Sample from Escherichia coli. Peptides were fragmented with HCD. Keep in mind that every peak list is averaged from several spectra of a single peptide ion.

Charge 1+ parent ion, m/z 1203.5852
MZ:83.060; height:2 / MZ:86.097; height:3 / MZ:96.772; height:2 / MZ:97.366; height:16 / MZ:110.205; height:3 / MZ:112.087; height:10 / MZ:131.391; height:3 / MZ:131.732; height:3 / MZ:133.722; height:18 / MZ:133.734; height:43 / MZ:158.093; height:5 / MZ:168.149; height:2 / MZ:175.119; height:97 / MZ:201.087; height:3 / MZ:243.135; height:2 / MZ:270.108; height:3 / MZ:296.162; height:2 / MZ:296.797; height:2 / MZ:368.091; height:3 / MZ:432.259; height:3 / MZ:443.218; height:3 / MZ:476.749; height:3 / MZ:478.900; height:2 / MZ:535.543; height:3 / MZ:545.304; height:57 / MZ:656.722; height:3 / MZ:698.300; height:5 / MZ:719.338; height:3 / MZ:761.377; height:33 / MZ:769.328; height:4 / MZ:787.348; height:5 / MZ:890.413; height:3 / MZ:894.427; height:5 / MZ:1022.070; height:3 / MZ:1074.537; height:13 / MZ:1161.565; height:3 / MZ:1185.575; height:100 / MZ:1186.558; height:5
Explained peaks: 175.12 y1, 545.30 y5, 761.38 y7, 890.41 y8, 1074.54 y10, 243.14 b2, 443.22 b4, 787.35 b8, 698.30 b7-18, 769.33 b8-18, 1185.58 p-18, 1186.56 p-17, 201.09 internal AE, 86.10 Imm-L/I, 112.09 Imm-R-17
ID: ELAESEGAIER [confident]
Intensity explained: 72% | Bonds covered: 7 of 10